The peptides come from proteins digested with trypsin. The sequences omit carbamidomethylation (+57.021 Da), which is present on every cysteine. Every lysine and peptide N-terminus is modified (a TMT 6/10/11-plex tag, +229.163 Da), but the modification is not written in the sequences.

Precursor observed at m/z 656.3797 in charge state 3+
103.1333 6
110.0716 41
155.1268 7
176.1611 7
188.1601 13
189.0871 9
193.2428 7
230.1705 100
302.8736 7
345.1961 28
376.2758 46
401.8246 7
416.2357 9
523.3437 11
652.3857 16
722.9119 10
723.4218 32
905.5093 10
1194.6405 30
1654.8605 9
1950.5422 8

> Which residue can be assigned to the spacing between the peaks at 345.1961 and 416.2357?
The gap equals 71.0396 and corresponds to alanine (A), which has a residue mass of 71.0371.

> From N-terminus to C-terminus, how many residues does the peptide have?
A total of 11 residues.

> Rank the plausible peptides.
DAKPTCLAEFK, probability 0.99

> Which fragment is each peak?
376.2758 (y1 +K) | 523.3437 (y2 +F) | 652.3857 (y3 +E) | 723.4218 (y4 +A) | 1194.6405 (y8) | 345.1961 (b1 +D) | 416.2357 (b2 +A) | 230.1705 (tag ion)

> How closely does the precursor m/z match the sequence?
The calculated value is m/z 656.3795, and the resulting error is +0.3 ppm.